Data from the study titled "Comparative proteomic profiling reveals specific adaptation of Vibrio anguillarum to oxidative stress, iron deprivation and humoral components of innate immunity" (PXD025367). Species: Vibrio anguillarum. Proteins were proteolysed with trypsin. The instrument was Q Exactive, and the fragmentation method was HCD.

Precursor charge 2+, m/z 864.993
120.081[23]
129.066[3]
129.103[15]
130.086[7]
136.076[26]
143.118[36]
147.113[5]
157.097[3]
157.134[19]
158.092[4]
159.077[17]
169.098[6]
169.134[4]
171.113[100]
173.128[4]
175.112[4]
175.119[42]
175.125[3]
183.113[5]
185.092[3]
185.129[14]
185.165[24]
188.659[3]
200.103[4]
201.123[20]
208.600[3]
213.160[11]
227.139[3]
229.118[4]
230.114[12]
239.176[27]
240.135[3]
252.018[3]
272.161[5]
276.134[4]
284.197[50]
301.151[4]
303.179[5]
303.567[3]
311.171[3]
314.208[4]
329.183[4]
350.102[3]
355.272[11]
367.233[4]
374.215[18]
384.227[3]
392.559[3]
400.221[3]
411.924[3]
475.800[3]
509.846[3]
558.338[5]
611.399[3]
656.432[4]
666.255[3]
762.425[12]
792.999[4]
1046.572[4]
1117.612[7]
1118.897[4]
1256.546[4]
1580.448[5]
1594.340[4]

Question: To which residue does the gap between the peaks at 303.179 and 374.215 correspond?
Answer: The gap comes to 71.036. The residue that fits is alanine (A), residue mass 71.037.

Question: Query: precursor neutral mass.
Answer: 1727.971 Da, i.e. (m/z − 1.00728) × 2.

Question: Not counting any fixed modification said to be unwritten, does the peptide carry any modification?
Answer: Modifications to report: none.

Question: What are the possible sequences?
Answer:
1. VALVTGAANGIGFAIAQR (high, 99%)

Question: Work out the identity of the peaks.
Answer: 120.081: imm. F, 129.066: GA internal, 143.118: a2, 157.134: AL-CO internal, 158.092: y1-NH3, 159.077: TG internal, 171.113: b2, 173.128: VT-CO internal, 175.119: y1, 183.113: VT-H2O internal, 185.129: AL internal, 185.165: LV-CO internal, 200.103: AQ internal, 201.123: VT internal, 213.160: LV internal, 230.114: TGA internal, 276.134: GFA internal, 284.197: b3, 301.151: TGAA internal, 303.179: y2, 314.208: LVT internal, 329.183: VTGA internal, 374.215: y3, 384.227: AIAQ internal, 558.338: y5, 762.425: y7, 1046.572: y10, 1117.612: y11

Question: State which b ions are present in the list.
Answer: b2 and b3.

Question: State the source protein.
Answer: SDR family oxidoreductase (ERJ77_12805, A0A290PXU1), residues 8 to 25 (shared; other genes: 3).

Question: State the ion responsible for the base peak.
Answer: The peak at m/z 171.113 is the ion b2, which here means the first 2 residues (VA), charge 1+.